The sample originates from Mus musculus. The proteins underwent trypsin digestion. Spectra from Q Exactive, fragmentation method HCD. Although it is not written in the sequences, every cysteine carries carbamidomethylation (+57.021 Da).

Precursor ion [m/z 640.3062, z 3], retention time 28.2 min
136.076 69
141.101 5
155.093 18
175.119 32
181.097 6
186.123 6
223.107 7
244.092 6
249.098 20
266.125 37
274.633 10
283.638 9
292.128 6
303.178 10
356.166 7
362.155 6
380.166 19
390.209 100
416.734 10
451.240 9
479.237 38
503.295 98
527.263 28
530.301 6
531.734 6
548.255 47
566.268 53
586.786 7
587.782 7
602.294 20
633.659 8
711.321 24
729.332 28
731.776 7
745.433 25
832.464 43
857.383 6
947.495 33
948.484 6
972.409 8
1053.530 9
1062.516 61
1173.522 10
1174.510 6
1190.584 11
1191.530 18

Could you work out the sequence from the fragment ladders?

The neutral mass is 1917.897 Da for the 3+ precursor at m/z 640.3062.

We read the y series from the C-terminus, starting from water plus a proton (19.018):
y1 175.119: +156.101 = R
y2 303.178: +128.059 = Q
y3 390.209: +87.031 = S
y4 503.295: +113.086 = L/I
y 745.433: +242.138 = maybe E + L/I, or K + N; order not shown
y 832.464: +87.031 = S
y 947.495: +115.031 = D
y 1062.516: +115.021 = D
y 1190.584: +128.068 = Q
MH+ exceeds the last y ion by 728.32, corresponding to an open gap

Here is the b series, read from the N-terminus and starting from a proton (1.007):
b2 266.125: +265.118 = maybe H + Q; order not shown
b3 380.166: +114.041 = N
b4 479.237: +99.071 = V
b5 566.268: +87.031 = S
b6 729.332: +163.064 = Y
b7 857.383: +128.051 = Q
b8 972.409: +115.026 = D

Reading, N- to C-terminus: <gap 265.118>NVSYQDDS<gap 242.138>LSQR (unresolved stretches are given as masses). Any L could be I.

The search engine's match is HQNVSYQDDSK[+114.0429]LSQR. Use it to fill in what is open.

265.118 = HQ (calculated 265.117)
242.138 = K[+114.0429] (calculated 242.138)
Calculated mass 1917.893 Da; observed 1917.897 Da.

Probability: 0.99
Ions assigned: y1 at 175.119; y2 at 303.178; y3 at 390.209; y4 at 503.295; y5 at 745.433; y6 at 832.464; y6++ at 416.734; y7 at 947.495; y8 at 1062.516; y9 at 1190.584; b2 at 266.125; b3 at 380.166; b4 at 479.237; b5 at 566.268; b5++ at 283.638; b6 at 729.332; b7 at 857.383; b8 at 972.409; y9-H2O++ at 586.786; b2-NH3 at 249.098; b3-H2O at 362.155; b5-H2O at 548.255; b5-H2O++ at 274.633; b6-H2O at 711.321; b6-H2O++ at 356.166; a4 at 451.240; internal QD at 244.092; internal YQ at 292.128; immonium Y at 136.076